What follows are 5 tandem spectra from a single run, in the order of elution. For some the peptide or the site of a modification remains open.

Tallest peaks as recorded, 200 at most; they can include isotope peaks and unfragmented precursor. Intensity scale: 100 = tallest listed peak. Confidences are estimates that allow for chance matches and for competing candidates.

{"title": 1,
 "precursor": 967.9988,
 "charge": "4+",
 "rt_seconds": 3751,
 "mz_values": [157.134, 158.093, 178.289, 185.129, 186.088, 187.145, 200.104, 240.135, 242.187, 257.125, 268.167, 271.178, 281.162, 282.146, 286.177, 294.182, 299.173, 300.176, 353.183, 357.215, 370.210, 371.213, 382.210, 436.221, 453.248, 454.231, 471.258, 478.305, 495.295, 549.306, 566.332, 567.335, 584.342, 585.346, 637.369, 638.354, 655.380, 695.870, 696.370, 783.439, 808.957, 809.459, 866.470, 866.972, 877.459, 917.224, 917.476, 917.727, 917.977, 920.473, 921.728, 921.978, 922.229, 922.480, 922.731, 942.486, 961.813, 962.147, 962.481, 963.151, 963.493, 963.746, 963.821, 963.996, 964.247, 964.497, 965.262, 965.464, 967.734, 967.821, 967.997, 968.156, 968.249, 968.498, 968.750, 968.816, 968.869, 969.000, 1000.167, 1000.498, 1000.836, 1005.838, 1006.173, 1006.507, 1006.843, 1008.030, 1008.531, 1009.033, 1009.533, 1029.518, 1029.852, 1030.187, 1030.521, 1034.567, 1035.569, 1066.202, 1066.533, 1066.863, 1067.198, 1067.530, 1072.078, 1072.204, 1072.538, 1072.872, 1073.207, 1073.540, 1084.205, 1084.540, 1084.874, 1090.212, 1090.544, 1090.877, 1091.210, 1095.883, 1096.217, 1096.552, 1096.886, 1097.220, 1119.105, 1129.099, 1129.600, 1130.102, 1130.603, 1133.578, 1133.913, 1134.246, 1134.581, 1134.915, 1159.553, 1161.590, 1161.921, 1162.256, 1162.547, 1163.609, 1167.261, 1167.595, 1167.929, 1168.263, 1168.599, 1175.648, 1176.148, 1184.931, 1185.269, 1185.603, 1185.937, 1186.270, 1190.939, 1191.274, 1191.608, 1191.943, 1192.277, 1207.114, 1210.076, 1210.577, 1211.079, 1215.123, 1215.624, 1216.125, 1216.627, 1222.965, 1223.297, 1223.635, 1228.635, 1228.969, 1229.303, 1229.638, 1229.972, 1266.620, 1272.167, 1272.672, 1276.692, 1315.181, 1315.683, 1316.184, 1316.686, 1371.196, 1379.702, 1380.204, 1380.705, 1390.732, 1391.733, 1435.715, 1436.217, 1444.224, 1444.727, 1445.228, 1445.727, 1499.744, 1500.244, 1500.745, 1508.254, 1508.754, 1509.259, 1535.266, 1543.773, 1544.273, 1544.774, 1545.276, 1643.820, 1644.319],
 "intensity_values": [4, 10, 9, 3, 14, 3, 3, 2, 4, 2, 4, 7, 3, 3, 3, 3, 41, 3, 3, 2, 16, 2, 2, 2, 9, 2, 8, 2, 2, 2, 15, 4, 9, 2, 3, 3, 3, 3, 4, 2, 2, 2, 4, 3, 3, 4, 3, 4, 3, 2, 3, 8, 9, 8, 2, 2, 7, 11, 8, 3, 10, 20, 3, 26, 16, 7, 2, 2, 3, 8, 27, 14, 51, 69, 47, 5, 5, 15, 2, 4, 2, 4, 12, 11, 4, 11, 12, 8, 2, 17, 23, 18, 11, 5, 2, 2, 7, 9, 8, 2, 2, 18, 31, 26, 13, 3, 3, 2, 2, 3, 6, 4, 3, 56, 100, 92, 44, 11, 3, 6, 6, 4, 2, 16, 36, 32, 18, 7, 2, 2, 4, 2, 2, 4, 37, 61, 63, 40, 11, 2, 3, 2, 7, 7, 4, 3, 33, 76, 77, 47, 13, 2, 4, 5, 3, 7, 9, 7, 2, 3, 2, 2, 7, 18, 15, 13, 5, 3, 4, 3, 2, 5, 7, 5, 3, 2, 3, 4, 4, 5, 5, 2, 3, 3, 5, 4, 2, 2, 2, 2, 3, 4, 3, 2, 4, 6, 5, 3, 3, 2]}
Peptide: none found

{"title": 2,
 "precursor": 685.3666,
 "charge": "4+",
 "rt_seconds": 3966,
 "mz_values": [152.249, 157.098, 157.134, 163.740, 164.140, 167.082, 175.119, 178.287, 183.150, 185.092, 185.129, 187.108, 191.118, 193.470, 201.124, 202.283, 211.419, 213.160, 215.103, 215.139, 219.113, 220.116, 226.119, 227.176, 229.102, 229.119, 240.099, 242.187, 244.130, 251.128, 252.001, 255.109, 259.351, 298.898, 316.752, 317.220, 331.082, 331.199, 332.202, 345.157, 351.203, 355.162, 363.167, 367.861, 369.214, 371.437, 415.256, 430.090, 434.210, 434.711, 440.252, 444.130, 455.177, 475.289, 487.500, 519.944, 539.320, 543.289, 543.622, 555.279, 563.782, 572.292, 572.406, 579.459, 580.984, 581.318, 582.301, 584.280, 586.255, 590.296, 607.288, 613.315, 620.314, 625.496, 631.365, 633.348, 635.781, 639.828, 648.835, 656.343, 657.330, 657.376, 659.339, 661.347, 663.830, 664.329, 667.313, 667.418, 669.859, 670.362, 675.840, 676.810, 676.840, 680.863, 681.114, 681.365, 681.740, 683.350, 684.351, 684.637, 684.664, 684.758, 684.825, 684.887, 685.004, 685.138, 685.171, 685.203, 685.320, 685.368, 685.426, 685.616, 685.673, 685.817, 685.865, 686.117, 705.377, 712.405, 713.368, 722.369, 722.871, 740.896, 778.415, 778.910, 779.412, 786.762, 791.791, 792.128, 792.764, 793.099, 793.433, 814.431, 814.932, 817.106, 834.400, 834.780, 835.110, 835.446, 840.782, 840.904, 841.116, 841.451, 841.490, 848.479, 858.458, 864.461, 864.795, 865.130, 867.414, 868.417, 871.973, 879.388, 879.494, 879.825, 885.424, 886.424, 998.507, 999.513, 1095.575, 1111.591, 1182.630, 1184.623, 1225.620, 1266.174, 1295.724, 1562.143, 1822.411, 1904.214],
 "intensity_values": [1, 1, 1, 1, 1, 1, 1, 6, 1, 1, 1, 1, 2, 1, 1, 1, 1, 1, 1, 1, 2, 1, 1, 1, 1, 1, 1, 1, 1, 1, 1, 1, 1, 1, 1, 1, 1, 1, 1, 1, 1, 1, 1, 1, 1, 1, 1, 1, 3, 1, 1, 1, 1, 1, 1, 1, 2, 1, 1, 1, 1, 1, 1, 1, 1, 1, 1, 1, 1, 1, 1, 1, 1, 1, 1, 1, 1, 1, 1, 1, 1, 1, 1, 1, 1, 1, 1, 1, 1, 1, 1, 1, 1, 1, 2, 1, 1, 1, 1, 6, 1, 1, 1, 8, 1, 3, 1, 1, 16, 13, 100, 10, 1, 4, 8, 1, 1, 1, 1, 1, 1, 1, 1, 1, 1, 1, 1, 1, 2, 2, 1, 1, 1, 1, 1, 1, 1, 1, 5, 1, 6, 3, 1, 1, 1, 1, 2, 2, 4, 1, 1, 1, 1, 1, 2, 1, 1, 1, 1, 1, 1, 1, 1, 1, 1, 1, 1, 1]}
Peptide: FAGSPLGHEFTSLVLALLW(+15.99)TGGHPSK (confidence 90%)
Cleavages seen: 12 of 25
Organism: Escherichia coli
Peak identities:
- 685.368: precursor++++
- 685.616: precursor++++ M+1
- 685.865: precursor++++ M+2
- 841.116: y24+++ M+1
- 840.782: y24+++
- 867.414: y8-H2O+
- 434.210: y8-H2O++
- 841.451: y24+++ M+2
- 191.118: a2+
- 793.099: y22+++ M+1
- 219.113: b2+
- 864.795: y25+++ M+1
- 885.424: y8+
- 865.130: y25+++ M+2
- 681.114: precursor-NH3++++
- 792.764: y22+++
- 998.507: y9+
- 868.417: y8-H2O+ M+1
- 814.431: b16++
- 793.433: y22+++ M+2
- 722.369: b14++
- 814.932: b16++ M+1
- 864.461: y25+++
- 681.365: precursor-NH3++++ M+1
- 683.350: y7+
- 331.199: y3+
- 434.711: y8-H2O++ M+1
- 680.863: precursor-H2O++++
- 1111.591: y10+
- 999.513: y9+ M+1
- 886.424: y8+ M+1
- 686.117: precursor++++ M+3
- 582.301: y6+
- 363.167: b4+
- 201.124: internal-SL
- 157.134: internal-LA-CO
- 778.910: b15++
- 779.412: b15++ M+1
- 684.351: y7+ M+1
- 722.871: b14++ M+1
- 1182.630: y11+
- 226.119: y4-NH3++
- 345.157: b4-H2O+
- 607.288: b12-H2O++
- 663.830: b13-H2O++
- 713.368: b14-H2O++
- 664.329: b13-H2O++ M+1
- 1295.724: y12+
- 220.116: b2+ M+1
- 185.129: internal-LA
- 227.176: internal-LL
- 848.479: y16++
- 213.160: internal-LV
- 332.202: y3+ M+1
- 167.082: internal-SP-H2O
- 185.092: internal-SP
- 157.098: y3-H2O++

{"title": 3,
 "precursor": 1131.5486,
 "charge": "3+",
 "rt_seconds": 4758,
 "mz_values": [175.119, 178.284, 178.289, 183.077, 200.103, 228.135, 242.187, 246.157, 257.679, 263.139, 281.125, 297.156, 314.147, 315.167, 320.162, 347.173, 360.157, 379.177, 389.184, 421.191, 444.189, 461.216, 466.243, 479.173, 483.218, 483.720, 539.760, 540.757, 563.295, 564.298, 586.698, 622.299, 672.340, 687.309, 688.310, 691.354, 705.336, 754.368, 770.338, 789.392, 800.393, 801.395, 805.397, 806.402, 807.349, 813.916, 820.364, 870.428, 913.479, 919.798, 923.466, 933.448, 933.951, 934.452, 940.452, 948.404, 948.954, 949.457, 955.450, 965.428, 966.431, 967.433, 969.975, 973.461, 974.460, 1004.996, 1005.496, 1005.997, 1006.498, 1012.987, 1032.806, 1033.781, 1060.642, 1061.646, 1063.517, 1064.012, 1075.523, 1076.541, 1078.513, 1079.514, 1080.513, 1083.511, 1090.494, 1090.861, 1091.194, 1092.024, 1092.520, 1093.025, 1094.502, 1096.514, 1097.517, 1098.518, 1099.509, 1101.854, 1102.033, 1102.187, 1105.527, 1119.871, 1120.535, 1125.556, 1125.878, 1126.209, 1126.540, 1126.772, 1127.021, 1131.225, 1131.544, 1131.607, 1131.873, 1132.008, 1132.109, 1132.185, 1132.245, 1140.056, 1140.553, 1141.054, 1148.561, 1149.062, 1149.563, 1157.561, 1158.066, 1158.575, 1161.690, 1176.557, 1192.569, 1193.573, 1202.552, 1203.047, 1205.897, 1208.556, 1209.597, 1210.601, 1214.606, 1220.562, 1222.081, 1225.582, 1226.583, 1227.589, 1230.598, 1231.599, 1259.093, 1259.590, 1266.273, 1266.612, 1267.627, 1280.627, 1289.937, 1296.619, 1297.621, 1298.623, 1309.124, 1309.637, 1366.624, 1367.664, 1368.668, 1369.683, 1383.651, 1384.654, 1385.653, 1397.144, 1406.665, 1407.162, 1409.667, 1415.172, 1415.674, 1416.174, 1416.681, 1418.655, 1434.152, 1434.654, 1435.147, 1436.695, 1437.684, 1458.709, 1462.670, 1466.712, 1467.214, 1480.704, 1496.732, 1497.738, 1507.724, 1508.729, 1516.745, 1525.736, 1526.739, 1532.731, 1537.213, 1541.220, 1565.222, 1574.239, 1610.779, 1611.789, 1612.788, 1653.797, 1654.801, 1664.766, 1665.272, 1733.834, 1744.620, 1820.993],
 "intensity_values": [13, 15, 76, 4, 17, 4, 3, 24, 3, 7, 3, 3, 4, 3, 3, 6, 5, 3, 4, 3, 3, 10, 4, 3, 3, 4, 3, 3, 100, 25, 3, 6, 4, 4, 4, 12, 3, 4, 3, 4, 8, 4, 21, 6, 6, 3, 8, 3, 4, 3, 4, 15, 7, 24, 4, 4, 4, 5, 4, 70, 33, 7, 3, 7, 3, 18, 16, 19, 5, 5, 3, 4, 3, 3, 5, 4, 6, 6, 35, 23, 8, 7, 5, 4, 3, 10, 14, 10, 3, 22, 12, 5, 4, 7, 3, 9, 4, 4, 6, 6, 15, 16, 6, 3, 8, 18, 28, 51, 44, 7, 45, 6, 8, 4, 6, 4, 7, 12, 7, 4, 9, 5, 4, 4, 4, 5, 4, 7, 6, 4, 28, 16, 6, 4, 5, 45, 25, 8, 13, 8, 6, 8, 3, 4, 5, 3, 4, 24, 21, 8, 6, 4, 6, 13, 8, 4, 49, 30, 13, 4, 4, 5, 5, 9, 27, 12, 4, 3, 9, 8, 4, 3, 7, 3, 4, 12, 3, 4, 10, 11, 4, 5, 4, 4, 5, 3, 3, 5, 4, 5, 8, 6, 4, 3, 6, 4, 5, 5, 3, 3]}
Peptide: AQFNPFDLYLGTSAGAQNLSAFIC(+57.02)NQPGYAR at M+1 (confidence 90%)
Cleavages seen: 25 of 30
Organism: Escherichia coli
Peak identities:
- 563.295: y5+
- 965.428: y8+
- 1383.651: y12+
- 1225.582: y10+
- 1078.513: y9+
- 966.431: y8+ M+1
- 1384.654: y12+ M+1
- 1209.597: b10+
- 1226.583: y10+ M+1
- 564.298: y5+ M+1
- 246.157: y2+
- 934.452: b8+ M+1
- 1296.619: y11+
- 1079.514: y9+ M+1
- 1096.514: b9+
- 1297.621: y11+ M+1
- 805.397: y7+
- 200.103: b2+
- 1210.601: b10+ M+1
- 933.448: b8+
- 1092.520: y21++ M+1
- 1367.664: b12+
- 175.119: y1+
- 1385.653: y12+ M+2
- 691.354: y6+
- 1149.062: y22++ M+1
- 1097.517: b9+ M+1
- 1497.738: a14+
- 1093.025: y21++ M+2
- 1092.024: y21++
- 461.216: b4+
- 1496.732: y13+
- 1610.779: y14+
- 1080.513: y9+ M+2
- 1368.668: b12+ M+1
- 1298.623: y11+ M+2
- 820.364: b7+
- 1227.589: y10+ M+2
- 1148.561: y22++
- 1083.511: y21-NH3++
- 1149.563: y22++ M+2
- 1437.684: b13-NH3+
- 967.433: y8+ M+2
- 1140.553: y22-NH3++ M+1
- 806.402: y7+ M+1
- 347.173: b3+
- 1654.801: b16+ M+1
- 1366.624: y12-NH3+
- 1611.789: y14+ M+1
- 1012.987: y19++
- 360.157: internal-PFD
- 1508.729: b14-H2O+ M+1
- 1098.518: b9+ M+2
- 1526.739: b14+ M+1
- 1063.517: y20++
- 1193.573: b10-NH3+ M+1
- 1140.056: y22-NH3++
- 1369.683: b12+ M+2
- 1208.556: y10-NH3+
- 1612.788: y14+ M+2
- 948.404: y8-NH3+
- 1525.736: b14+
- 228.135: internal-NL
- 389.184: internal-PGYA
- 314.147: internal-AQN
- 1192.569: b10-NH3+
- 1507.724: b14-H2O+
- 1064.012: y20++ M+1
- 1141.054: y22-NH3++ M+2
- 483.720: y8++ M+1
- 466.243: y4+
- 183.077: b2-NH3+
- 297.156: internal-NLS-H2O
- 444.189: b4-NH3+
- 1653.797: b16+
- 315.167: internal-NLS
- 539.760: y9++
- 1436.695: b13-H2O+
- 421.191: internal-FIC(+57.02)
- 705.336: b6+
- 483.218: y8++

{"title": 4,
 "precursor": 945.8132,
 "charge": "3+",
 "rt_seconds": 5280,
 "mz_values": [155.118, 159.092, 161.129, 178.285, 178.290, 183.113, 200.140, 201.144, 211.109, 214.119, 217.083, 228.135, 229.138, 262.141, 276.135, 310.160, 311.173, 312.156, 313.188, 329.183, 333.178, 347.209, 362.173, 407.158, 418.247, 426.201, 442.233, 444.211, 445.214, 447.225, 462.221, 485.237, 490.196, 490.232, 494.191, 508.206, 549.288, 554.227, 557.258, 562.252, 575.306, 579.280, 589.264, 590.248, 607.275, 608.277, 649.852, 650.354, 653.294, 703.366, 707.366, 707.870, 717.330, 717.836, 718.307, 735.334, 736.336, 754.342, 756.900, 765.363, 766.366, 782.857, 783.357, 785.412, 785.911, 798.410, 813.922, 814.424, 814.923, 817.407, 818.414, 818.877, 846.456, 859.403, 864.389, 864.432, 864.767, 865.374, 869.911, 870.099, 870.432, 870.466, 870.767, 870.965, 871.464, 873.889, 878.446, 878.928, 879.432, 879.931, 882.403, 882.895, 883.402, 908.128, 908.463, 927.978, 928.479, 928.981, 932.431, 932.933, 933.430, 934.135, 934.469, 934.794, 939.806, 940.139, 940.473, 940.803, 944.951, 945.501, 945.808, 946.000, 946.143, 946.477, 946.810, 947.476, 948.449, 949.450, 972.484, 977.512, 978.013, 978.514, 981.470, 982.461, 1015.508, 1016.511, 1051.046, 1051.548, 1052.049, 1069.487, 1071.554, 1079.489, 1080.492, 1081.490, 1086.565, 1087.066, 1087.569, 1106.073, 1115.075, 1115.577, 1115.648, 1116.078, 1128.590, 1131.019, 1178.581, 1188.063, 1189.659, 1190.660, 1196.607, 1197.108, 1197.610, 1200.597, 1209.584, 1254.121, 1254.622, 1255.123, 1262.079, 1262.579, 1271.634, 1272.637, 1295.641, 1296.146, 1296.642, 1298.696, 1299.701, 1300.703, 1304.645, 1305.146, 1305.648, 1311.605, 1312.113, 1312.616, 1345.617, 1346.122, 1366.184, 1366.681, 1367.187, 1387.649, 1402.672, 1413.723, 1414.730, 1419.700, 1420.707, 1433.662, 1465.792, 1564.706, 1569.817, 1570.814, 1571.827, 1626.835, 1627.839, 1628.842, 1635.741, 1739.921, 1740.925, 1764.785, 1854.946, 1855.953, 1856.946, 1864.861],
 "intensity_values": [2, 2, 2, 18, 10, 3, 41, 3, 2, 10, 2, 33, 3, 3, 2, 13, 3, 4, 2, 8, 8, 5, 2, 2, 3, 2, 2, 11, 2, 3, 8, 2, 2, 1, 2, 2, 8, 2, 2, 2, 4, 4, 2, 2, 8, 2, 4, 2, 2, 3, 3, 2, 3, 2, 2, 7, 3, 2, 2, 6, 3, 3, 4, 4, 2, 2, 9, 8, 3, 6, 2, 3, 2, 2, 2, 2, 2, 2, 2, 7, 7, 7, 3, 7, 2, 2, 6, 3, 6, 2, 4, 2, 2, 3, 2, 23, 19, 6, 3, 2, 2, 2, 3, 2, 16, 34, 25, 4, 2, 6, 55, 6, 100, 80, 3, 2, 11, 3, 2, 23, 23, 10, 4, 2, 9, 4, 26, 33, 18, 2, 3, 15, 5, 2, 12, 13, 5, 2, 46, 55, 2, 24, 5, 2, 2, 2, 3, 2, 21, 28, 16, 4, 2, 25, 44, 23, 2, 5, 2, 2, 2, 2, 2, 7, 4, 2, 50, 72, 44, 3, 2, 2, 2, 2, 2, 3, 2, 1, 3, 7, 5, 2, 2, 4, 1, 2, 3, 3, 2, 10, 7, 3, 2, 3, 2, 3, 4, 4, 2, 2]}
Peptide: no confident match

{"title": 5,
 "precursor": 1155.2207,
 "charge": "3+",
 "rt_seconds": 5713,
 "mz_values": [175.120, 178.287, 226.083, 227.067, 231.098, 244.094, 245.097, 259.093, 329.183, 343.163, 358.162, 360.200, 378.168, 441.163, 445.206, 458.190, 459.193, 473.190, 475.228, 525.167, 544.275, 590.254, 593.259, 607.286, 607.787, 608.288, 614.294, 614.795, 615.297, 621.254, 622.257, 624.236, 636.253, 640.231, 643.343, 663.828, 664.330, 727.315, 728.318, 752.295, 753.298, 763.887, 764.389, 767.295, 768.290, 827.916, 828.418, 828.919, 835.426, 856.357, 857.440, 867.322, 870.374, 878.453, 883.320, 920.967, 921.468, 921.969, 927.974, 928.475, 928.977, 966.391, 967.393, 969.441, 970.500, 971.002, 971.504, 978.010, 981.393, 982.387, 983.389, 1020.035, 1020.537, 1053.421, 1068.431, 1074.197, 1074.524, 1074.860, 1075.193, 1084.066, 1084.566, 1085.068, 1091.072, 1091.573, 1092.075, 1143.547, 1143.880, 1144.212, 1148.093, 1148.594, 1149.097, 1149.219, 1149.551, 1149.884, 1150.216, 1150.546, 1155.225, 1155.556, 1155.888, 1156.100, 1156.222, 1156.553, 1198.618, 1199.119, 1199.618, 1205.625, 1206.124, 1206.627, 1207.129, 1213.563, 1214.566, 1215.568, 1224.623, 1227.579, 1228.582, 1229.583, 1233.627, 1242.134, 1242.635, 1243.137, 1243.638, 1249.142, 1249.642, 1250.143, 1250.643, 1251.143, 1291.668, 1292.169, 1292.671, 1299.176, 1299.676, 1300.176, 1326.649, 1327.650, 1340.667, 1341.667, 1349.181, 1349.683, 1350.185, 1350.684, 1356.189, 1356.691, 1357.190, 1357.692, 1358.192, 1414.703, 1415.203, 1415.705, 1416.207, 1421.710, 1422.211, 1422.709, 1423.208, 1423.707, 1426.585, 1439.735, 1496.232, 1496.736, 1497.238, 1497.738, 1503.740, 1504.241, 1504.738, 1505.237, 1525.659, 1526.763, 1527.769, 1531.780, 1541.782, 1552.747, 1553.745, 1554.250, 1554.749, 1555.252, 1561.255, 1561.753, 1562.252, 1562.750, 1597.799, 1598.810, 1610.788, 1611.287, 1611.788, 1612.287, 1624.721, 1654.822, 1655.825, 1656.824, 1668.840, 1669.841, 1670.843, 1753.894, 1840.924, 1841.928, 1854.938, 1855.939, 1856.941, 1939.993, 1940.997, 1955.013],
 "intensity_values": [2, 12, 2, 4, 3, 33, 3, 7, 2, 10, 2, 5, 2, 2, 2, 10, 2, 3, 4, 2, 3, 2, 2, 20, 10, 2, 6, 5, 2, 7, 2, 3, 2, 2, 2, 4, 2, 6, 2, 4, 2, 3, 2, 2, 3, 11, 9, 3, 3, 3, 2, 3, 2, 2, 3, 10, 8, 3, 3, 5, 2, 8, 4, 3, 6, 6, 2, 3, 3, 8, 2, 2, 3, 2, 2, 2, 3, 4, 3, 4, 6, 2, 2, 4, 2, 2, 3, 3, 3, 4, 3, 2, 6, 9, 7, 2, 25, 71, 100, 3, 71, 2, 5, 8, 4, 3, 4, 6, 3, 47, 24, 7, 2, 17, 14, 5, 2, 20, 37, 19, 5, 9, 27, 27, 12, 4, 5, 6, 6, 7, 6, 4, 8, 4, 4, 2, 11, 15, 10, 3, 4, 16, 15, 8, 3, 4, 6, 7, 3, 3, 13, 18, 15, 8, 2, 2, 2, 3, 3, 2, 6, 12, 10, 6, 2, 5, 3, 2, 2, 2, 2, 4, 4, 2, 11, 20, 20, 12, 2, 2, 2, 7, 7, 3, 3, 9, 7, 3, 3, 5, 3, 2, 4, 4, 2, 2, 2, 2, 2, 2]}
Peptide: EEFKPIHAGEVGM(+15.99)YVC(+57.02)GITVYDLC(+57.02)HIGHGR at M+3 (confidence 25%)
Peak identities:
- 1227.579: y10+
- 1228.582: y10+ M+1
- 1326.649: y11+
- 259.093: b2+
- 614.294: y10++
- 1229.583: y10+ M+2
- 614.795: y10++ M+1
- 663.828: y11++
- 1327.650: y11+ M+1
- 231.098: a2+
- 664.330: y11++ M+1
- 175.120: y1+
- 378.168: a3+
- 1597.799: y14+
- 615.297: y10++ M+2
- 1598.810: y14+ M+1

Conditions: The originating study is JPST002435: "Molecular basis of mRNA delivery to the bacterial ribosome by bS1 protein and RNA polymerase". organism=Escherichia coli. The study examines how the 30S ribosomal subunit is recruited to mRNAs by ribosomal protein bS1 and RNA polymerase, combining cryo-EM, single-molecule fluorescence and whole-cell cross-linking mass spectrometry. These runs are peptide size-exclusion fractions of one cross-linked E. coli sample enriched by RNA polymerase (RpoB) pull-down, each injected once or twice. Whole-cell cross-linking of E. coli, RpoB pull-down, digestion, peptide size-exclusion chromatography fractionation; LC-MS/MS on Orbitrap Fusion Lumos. Sample details: fraction: peptide SEC fraction 6. Cleavage enzyme: trypsin. Spectra were acquired by HCD fragmentation; the instrument was Orbitrap Fusion Lumos.